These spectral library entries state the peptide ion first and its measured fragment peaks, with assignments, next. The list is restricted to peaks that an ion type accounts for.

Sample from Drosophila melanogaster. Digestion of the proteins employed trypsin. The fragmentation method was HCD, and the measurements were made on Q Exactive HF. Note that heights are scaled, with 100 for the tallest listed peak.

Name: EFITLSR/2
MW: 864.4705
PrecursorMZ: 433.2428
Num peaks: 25
74.061 3 imm(T)
84.045 5 imm(E-H2O)
86.097 100 imm(L/I)
102.056 3 a1
120.081 25 imm(F)
175.120 10 y1
183.113 6 internal LS-H2O
187.144 9 internal IT-CO
197.129 4 internal IT-H2O
201.123 2 internal LS
215.139 8 internal IT
238.647 2 y4²⁺
245.124 6 y2-NH3
249.124 29 a2
259.108 7 b2-H2O
262.151 15 y2
277.118 10 b2
358.209 2 y3-NH3
372.191 3 b3-H2O
375.236 19 y3
458.273 3 y4-H2O
459.262 4 y4-NH3
473.241 5 b4-H2O
476.283 68 y4
589.370 24 y5
How sure: very high, 99%

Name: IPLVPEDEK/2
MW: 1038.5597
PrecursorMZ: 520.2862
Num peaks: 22
72.082 17 imm(V)
84.045 11 imm(E-H2O)
84.082 15 imm(K-NH3)
86.097 69 imm(L/I)
102.056 14 imm(E)
129.103 13 y1-H2O
130.087 11 y1-NH3
147.113 23 y1
183.149 34 a2
211.144 62 b2
258.146 13 y2-H2O
276.156 21 y2
310.213 27 internal PLV
324.231 9 b3
326.174 11 internal VPE
391.185 8 y3
463.748 31 y8²⁺
471.173 12 internal PEDE
617.279 100 y5
716.346 42 y6
829.427 26 y7
926.481 16 y8
How sure: very high, 99%

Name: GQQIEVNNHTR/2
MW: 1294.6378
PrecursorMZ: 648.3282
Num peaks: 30
101.072 21 imm(Q)
169.062 18 b2-NH3
175.121 6 y1
186.088 37 b2
214.155 9 internal QI-CO
242.150 5 internal QI
276.167 11 y2
297.119 17 b3-NH3
314.146 39 b3
413.225 11 y3
427.230 10 b4
527.270 9 y4
538.267 6 b5-H2O
539.246 3 b5-NH3
546.782 15 y9-H2O²⁺
547.275 12 y9-NH3²⁺
610.815 3 y10-H2O²⁺
611.313 4 y10-H2O²⁺ isotope
639.811 5 p-NH3²⁺
641.312 32 y5
723.357 5 y6-NH3
740.382 43 y6
851.416 6 y7-H2O
852.398 11 y7-NH3
869.424 100 y7
965.478 5 y8-NH3
982.508 60 y8
1092.564 4 y9-H2O
1093.546 16 y9-NH3
1110.568 35 y9
How sure: very high, 99%